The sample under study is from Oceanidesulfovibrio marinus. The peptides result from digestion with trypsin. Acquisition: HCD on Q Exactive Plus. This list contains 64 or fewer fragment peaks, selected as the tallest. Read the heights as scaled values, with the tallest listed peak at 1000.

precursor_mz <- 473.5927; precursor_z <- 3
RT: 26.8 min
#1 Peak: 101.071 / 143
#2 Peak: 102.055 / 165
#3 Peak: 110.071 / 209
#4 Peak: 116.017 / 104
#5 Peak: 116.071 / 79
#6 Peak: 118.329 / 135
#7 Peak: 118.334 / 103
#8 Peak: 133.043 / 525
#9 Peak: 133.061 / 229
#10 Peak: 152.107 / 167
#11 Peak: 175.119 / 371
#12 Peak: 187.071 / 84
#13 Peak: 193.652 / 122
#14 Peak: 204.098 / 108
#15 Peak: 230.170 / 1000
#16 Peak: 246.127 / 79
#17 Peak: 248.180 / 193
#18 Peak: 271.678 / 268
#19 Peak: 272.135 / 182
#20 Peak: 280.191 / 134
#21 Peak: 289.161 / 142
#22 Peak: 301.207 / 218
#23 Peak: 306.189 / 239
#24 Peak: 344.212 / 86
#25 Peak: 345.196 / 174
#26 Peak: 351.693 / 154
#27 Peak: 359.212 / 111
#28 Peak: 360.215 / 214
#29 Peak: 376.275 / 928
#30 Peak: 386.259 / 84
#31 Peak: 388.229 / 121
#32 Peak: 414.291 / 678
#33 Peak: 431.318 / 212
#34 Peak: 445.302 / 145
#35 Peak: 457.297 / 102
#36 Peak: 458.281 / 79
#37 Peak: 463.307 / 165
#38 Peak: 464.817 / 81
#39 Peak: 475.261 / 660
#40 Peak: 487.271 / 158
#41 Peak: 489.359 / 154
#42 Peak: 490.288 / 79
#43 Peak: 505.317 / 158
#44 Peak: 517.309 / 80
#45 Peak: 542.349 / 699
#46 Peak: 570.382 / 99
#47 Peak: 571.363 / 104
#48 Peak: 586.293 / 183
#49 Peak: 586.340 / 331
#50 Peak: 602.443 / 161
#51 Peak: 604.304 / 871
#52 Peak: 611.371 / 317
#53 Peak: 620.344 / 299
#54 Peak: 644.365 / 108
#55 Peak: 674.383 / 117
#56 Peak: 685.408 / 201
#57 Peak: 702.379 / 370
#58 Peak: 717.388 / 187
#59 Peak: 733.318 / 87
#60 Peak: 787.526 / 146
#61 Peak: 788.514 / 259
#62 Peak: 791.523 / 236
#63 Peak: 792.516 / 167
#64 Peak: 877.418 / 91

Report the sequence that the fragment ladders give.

Precursor m/z 473.5927, charge 3+, neutral mass 1417.756 Da.

y series | from C-terminus | start H2O + H+ (19.018):
y1 175.119: +156.101 = R
y2 289.161: +114.042 = N
y3 388.229: +99.068 = V
y4 475.261: +87.032 = S
y5 604.304: +129.043 = E
y6 717.388: +113.084 = L/I
y7 877.418: +160.030 = C(+57.02)
MH+ - last y ion: 541.35 = a gap consistent with R + R, after taking off the terminal +229.16

The b series goes from the N-terminus, and its starting value is a proton (1.007):
b1 301.207: +300.200 = A with the terminal +229.16
b2 414.291: +113.084 = L/I
b3 542.349: +128.058 = Q
b4 702.379: +160.030 = C(+57.02)

The matched peptide is (tmt)-AIQC(cam)LESVNR, calculated mass 1417.755 Da. These steps cannot tell L from I.

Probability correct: 0.99
Fragment ions: 101.071 (imm(Q)); 102.055 (imm(E)); 133.043 (imm(C(cam))); 175.119 (y1); 230.170 (intact tag); 272.135 (y2-NH3); 289.161 (y2); 301.207 (b1); 388.229 (y3); 414.291 (b2); 475.261 (y4); 542.349 (b3); 586.293 (y5-H2O); 604.304 (y5); 674.383 (a4); 702.379 (b4); 717.388 (y6); 877.418 (y7)